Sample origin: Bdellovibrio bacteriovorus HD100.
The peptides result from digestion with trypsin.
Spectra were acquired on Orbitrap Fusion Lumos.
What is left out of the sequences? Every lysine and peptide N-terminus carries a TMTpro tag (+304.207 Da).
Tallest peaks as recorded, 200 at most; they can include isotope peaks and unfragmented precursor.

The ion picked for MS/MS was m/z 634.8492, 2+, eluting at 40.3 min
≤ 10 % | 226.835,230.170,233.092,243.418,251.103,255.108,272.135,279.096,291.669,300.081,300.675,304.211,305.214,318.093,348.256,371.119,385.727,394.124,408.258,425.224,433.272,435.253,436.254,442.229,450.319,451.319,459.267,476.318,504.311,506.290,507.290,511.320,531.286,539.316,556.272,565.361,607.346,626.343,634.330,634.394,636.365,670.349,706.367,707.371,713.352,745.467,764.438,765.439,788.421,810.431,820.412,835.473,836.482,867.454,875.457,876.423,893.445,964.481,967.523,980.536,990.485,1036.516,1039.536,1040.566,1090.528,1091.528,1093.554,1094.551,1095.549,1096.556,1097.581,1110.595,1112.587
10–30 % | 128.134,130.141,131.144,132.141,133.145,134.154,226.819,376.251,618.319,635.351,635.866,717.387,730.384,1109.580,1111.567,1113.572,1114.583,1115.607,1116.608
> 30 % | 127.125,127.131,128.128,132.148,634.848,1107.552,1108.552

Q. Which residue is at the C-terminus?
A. Residue: arginine (R).

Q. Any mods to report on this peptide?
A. The answer is no.

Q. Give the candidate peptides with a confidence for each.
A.
1. AYPSSGLNR [98%]

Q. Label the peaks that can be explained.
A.
127.13 reporter
127.13 reporter
128.13 reporter
128.13 reporter
130.14 reporter
131.14 reporter
132.14 reporter
132.15 reporter
133.15 reporter
134.15 reporter
272.14 y2-NH3
305.21 intact tag
348.26 a1
376.25 b1
459.27 y4
511.32 a2
539.32 b2
634.85 precursor^2
635.35 precursor^2+i
713.35 y7-NH3
730.38 y7
810.43 b5
867.45 b6
876.42 y8-NH3
893.45 y8
980.54 b7

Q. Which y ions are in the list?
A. y4, y7 and y8.